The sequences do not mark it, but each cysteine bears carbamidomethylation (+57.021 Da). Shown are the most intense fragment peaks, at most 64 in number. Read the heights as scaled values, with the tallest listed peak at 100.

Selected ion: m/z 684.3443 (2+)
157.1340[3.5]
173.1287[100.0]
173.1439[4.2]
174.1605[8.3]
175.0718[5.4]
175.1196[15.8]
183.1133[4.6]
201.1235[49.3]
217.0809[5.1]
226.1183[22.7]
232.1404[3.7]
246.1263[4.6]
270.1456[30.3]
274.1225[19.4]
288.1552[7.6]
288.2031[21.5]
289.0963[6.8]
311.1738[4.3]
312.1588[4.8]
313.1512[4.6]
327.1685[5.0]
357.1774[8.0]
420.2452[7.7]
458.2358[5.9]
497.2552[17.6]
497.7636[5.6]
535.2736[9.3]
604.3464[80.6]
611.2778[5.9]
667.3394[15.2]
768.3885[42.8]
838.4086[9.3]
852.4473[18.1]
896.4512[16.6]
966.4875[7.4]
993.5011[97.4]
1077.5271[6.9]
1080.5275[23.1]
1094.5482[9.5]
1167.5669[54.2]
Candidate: SLSSPQTSYEIR, very high
Mods: none
Theoretical neutral mass: 1366.6729 Da
Share of listed intensity explained: 70%
Cleavages seen: 8 of 11
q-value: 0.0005
Source protein: SOUL heme-binding protein (THAPSDRAFT_22430, B8C0B7)
Residues: 22-33
Order not fixed by the main ion series: S1-L2, S8-E10
Fragment assignments: a2 173.1287, y8 993.5011, y10 1167.5669, b2 201.1235, y6 768.3885, b3-H2O 270.1456, y9 1080.5275, int(PQ) 226.1183, y2 288.2031, y8++ 497.2552, y7 896.4512, y1 175.1196, y5 667.3394, b4-H2O 357.1774, b3 288.1552, int(SS) 175.0718, int(PQT) 327.1685, int(SPQ) 313.1512, b2-H2O 183.1133

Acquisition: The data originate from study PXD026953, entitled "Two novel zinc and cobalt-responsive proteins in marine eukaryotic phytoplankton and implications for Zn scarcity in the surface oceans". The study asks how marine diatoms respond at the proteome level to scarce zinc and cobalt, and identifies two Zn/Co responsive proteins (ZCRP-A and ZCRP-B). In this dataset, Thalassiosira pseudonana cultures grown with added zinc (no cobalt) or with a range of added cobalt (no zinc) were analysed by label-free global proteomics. Sample conditions: organism: Thalassiosira pseudonana; strain: CCMP1335; material: whole cells; treatment: cobalt added (no zinc); time: log phase; medium: EDTA-buffered trace metal seawater medium. The peptides result from digestion with trypsin. Mass spectrometer used: Q Exactive.